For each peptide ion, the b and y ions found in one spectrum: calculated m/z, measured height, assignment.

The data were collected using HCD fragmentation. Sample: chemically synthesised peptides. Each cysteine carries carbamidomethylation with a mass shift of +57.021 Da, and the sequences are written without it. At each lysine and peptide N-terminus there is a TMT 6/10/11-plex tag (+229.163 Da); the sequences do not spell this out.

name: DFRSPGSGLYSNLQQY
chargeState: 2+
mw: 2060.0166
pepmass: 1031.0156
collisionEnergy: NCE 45
msms:
  182.081: 570  # y(1)+
  310.140: 30  # y(2)+
  345.197: 1000  # b(1)+
  492.266: 210  # b(2)+
  517.267: 490  # b(8)++
  551.282: 30  # y(4)+
  573.809: 400  # b(9)++
  648.367: 240  # b(3)+
  655.341: 270  # b(10)++
  698.857: 180  # b(11)++
  735.399: 50  # b(4)+
  755.878: 220  # b(12)++
  785.386: 40  # y(14)++
  812.420: 30  # b(13)++
  889.473: 40  # b(6)+
  976.505: 20  # b(7)+
  1033.526: 120  # b(8)+
  1146.610: 80  # b(9)+
  1309.674: 20  # b(10)+
  1396.706: 20  # b(11)+
  1510.749: 40  # b(12)+

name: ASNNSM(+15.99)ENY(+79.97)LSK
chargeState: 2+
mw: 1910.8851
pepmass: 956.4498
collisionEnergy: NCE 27
msms:
  301.207: 780  # b(1)+
  376.276: 1000  # y(1)+
  388.239: 380  # b(2)+
  463.308: 780  # y(2)+
  502.282: 300  # b(3)+
  576.392: 450  # y(3)+
  616.325: 590  # b(4)+
  703.357: 460  # b(5)+
  819.422: 260  # y(4)+
  850.393: 170  # b(6)+
  933.464: 810  # y(5)+
  979.435: 460  # b(7)+
  1062.507: 170  # y(6)+
  1296.574: 220  # y(8)+
  1336.508: 190  # b(9)+
  1410.617: 150  # y(9)+
  1449.592: 240  # b(10)+
  1536.624: 160  # b(11)+
  1611.692: 320  # y(11)+

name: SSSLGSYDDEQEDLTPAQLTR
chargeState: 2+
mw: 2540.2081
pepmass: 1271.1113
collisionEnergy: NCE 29
msms:
  175.119: 163  # y(1)+
  276.167: 70  # y(2)+
  317.202: 140  # b(1)+
  389.251: 93  # y(3)+
  404.234: 140  # b(2)+
  491.266: 279  # b(3)+
  517.309: 47  # y(4)+
  604.350: 349  # b(4)+
  661.372: 209  # b(5)+
  685.399: 744  # y(6)+
  748.404: 233  # b(6)+
  786.447: 256  # y(7)+
  899.531: 1000  # y(8)+
  911.467: 116  # b(7)+
  1014.558: 256  # y(9)+
  1026.494: 698  # b(8)+
  1141.521: 744  # b(9)+
  1143.600: 93  # y(10)+
  1398.622: 93  # b(11)+
  1400.702: 651  # y(12)+
  1515.729: 558  # y(13)+
  1527.665: 163  # b(12)+
  1630.755: 140  # y(14)+
  1642.692: 535  # b(13)+
  1755.776: 186  # b(14)+
  1793.819: 47  # y(15)+
  1856.823: 233  # b(15)+
  1880.851: 70  # y(16)+
  1937.872: 163  # y(17)+

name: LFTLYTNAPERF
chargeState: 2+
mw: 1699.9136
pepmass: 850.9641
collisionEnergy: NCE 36
msms:
  322.187: 280  # y(2)+
  343.254: 1000  # b(1)+
  490.323: 420  # b(2)+
  548.283: 170  # y(4)+
  591.370: 430  # b(3)+
  704.454: 490  # b(4)+
  768.425: 140  # b(11)++
  834.410: 230  # y(7)+
  867.518: 340  # b(5)+
  968.565: 150  # b(6)+
  997.474: 280  # y(8)+
  1082.608: 160  # b(7)+
  1110.558: 140  # y(9)+
  1153.646: 160  # b(8)+
  1211.605: 290  # y(10)+
  1358.674: 470  # y(11)+

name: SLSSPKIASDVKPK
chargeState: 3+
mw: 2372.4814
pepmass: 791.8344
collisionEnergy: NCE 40
msms:
  317.202: 330  # b(1)+
  376.276: 200  # y(1)+
  415.797: 40  # y(3)++
  430.286: 200  # b(2)+
  465.331: 280  # y(4)++
  473.328: 1000  # y(2)+
  517.318: 240  # b(3)+
  522.845: 20  # y(5)++
  529.834: 220  # b(6)++
  566.361: 30  # y(6)++
  586.376: 120  # b(7)++
  601.879: 20  # y(7)++
  604.350: 220  # b(4)+
  621.895: 70  # b(8)++
  658.421: 30  # y(8)++
  665.411: 30  # b(9)++
  722.924: 330  # b(10)++
  830.586: 130  # y(3)+
  837.050: 20  # y(9)++
  885.576: 130  # y(10)++
  929.092: 70  # y(11)++
  929.655: 240  # y(4)+
  951.087: 140  # b(12)++
  972.608: 70  # y(12)++
  999.614: 20  # b(13)++
  1029.151: 50  # y(13)++
  1044.682: 60  # y(5)+
  1058.661: 100  # b(6)+
  1131.714: 130  # y(6)+
  1171.745: 80  # b(7)+
  1202.751: 160  # y(7)+
  1242.782: 50  # b(8)+
  1315.835: 60  # y(8)+
  1444.841: 170  # b(10)+
  1543.910: 40  # b(11)+

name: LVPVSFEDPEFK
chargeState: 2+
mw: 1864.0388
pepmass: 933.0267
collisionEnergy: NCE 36
msms:
  343.254: 690  # b(1)+
  376.276: 130  # y(1)+
  442.323: 700  # b(2)+
  523.344: 170  # y(2)+
  539.375: 20  # b(3)+
  638.444: 60  # b(4)+
  652.387: 20  # y(3)+
  712.369: 20  # y(10)++
  725.476: 40  # b(5)+
  749.440: 1000  # y(4)+
  864.466: 70  # y(5)+
  872.544: 10  # b(6)+
  993.509: 40  # y(6)+
  1001.587: 30  # b(7)+
  1116.614: 190  # b(8)+
  1140.578: 30  # y(7)+
  1227.609: 70  # y(8)+
  1326.678: 20  # y(9)+
  1342.709: 20  # b(10)+
  1423.731: 210  # y(10)+
  1522.799: 30  # y(11)+

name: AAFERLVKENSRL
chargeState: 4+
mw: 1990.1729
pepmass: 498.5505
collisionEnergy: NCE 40
msms:
  132.102: 87  # y(1)+
  301.207: 304  # b(1)+
  372.244: 1000  # b(2)+
  375.235: 87  # y(3)+
  402.732: 435  # b(5)++
  448.616: 217  # y(9)+++
  458.627: 174  # b(8)+++
  459.274: 130  # b(6)++
  488.293: 391  # y(6)++
  489.278: 217  # y(4)+
  501.641: 304  # b(9)+++
  508.808: 87  # b(7)++
  519.313: 826  # b(3)+
  537.827: 913  # y(7)++
  539.656: 304  # b(10)+++
  540.653: 43  # y(11)+++
  564.332: 87  # y(12)+++
  568.666: 435  # b(11)+++
  594.369: 435  # y(8)++
  618.321: 87  # y(5)+
  648.355: 348  # b(4)+
  917.541: 43  # b(6)+

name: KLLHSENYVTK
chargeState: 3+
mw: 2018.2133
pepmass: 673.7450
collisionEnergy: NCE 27
msms:
  350.760: 95  # b(2)++
  376.276: 381  # y(1)+
  407.302: 524  # b(3)++
  475.831: 1000  # b(4)++
  477.323: 762  # y(2)+
  519.347: 619  # b(5)++
  576.392: 571  # y(3)+
  583.869: 762  # b(6)++
  603.819: 381  # y(8)++
  640.890: 857  # b(7)++
  716.904: 95  # y(10)++
  722.422: 1000  # b(8)++
  739.455: 286  # y(4)+
  771.956: 1000  # b(9)++
  813.596: 143  # b(3)+
  822.480: 95  # b(10)++
  853.498: 286  # y(5)+
  982.541: 238  # y(6)+
  1069.573: 333  # y(7)+
  1206.632: 95  # y(8)+

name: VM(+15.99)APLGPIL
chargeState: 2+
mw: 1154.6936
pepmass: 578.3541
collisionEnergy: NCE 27
msms:
  132.102: 10  # y(1)+
  245.186: 20  # y(2)+
  342.239: 160  # y(3)+
  399.260: 100  # y(4)+
  476.274: 10  # b(2)+
  547.311: 110  # b(3)+
  609.397: 30  # y(6)+
  644.364: 10  # b(4)+
  757.448: 340  # b(5)+
  814.469: 1000  # b(6)+
  1024.606: 50  # b(8)+